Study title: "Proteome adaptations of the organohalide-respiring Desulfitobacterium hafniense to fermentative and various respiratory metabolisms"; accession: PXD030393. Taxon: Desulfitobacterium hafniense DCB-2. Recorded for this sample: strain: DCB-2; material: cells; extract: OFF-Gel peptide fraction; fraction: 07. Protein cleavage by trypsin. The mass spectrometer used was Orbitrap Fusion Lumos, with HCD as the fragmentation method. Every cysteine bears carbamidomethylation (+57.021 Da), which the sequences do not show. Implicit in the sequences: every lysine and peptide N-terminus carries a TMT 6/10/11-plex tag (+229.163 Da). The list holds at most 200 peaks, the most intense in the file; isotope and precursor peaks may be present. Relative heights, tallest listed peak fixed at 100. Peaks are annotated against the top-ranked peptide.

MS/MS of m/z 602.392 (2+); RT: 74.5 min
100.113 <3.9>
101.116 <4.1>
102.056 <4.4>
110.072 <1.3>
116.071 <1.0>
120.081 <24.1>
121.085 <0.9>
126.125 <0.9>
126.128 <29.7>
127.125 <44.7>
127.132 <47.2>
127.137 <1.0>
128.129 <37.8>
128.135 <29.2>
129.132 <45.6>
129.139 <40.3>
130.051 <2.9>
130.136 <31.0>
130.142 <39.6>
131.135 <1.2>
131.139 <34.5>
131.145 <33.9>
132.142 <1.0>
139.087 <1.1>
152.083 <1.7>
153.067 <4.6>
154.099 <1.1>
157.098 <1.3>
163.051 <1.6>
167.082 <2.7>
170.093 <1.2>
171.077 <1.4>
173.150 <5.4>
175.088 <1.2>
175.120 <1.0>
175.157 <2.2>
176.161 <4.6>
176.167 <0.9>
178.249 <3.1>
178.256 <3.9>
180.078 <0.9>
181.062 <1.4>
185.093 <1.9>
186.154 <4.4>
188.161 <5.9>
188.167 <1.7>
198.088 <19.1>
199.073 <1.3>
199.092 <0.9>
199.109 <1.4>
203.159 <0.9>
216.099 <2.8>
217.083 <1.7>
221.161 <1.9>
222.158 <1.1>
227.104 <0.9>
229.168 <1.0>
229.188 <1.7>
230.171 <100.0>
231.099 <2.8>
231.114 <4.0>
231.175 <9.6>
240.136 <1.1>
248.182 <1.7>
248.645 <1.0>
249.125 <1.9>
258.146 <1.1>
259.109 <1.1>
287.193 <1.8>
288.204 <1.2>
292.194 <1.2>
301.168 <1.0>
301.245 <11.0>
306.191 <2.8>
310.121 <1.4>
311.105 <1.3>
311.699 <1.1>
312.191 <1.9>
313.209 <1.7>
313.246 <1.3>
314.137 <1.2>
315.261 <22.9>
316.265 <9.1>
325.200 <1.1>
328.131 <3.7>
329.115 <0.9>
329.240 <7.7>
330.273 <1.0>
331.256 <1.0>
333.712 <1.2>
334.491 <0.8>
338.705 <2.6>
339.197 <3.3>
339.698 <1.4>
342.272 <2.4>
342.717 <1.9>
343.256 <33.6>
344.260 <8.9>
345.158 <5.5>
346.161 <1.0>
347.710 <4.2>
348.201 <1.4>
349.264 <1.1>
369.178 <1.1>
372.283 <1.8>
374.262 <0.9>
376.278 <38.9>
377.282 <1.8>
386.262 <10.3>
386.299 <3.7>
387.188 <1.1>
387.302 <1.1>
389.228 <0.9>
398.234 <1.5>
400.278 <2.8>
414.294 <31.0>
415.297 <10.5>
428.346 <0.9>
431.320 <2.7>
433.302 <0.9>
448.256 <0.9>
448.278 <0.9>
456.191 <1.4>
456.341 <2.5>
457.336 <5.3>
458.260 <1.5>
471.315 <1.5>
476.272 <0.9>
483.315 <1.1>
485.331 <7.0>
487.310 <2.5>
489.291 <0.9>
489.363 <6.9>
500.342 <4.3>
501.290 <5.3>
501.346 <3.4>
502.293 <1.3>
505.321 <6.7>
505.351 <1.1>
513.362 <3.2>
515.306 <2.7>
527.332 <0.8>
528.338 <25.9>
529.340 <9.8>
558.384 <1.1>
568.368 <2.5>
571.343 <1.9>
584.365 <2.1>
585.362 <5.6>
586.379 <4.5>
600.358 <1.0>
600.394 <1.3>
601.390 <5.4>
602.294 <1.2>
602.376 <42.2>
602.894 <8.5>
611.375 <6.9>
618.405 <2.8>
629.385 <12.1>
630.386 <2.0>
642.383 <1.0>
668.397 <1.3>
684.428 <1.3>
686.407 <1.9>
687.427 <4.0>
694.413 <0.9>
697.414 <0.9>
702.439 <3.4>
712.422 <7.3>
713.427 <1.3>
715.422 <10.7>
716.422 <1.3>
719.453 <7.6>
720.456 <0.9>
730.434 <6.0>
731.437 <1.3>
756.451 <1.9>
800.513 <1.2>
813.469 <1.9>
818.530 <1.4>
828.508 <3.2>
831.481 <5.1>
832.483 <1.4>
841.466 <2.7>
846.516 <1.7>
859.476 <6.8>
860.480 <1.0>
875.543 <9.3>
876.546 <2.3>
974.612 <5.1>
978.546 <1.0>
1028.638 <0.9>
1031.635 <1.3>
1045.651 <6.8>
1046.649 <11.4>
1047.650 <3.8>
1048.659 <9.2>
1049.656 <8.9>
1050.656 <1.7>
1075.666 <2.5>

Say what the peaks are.
102.06 = imm. E; 126.13 = reporter; 126.13 = reporter; 127.13 = reporter; 127.13 = reporter; 127.14 = reporter; 128.13 = reporter; 128.14 = reporter; 129.13 = reporter; 129.14 = reporter; 130.14 = reporter; 130.14 = reporter; 131.14 = reporter; 131.14 = reporter; 131.15 = reporter; 132.14 = reporter isotope; 230.17 = tag ion; 231.18 = tag ion isotope; 301.25 = a1; 329.24 = b1; 376.28 = y1; 377.28 = y1 isotope; 386.26 = b2; 457.34 = a3; 485.33 = b3; 489.36 = y2; 558.38 = a4; 568.37 = b4-H2O; 586.38 = b4; 600.39 = y3-H2O; 618.41 = y3; 687.43 = a5; 697.41 = b5-H2O; 715.42 = b5; 716.42 = b5 isotope; 719.45 = y4; 720.46 = y4 isotope; 800.51 = y5-H2O; 818.53 = y5; 828.51 = b6; 875.54 = y6; 876.55 = y6 isotope

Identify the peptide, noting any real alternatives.
1) VGVTEIK 99%

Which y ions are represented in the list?
y1, y2, y3, y4, y5 and y6.

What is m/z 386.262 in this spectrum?
The ion b2 accounts for m/z 386.262: the first 2 residues (VG), charge 1+.

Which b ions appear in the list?
b1, b2, b3, b4, b5 and b6.

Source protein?
Ig domain protein group 2 domain protein (Dhaf_3550, B8FQA7), residues 406 to 412.